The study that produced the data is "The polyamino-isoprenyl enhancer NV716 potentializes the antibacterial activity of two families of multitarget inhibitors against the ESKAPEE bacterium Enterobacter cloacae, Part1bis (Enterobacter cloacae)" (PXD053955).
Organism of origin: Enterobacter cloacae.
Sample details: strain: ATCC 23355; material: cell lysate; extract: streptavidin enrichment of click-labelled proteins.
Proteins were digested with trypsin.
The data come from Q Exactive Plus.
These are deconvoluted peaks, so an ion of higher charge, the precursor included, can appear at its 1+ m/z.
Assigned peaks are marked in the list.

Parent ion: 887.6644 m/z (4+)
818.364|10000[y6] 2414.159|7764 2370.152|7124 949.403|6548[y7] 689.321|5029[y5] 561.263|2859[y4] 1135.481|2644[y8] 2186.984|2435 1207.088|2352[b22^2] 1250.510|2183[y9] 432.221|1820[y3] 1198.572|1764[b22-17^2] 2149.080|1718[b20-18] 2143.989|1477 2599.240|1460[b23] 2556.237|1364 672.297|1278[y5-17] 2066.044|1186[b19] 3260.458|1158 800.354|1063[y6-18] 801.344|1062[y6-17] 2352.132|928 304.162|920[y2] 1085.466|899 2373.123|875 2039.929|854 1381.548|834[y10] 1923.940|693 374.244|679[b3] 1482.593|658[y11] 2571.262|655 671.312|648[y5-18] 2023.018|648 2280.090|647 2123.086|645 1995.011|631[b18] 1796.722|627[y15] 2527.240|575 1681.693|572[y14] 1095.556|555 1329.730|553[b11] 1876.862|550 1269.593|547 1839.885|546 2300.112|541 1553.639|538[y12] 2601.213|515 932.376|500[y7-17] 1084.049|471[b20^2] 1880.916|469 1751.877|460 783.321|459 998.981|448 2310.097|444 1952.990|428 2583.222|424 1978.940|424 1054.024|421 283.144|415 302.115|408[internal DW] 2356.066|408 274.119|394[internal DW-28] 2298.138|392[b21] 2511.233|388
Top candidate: ILFYTGVNHK[Carbamyl]IGEVHDGAATMDWMEQEQER (90%)
Mods: carbamylation on K10
Intensity explained: 58%
Order taken from the database: I1-F3, Y4-I11, G12-H15, G17-A18, E29-R30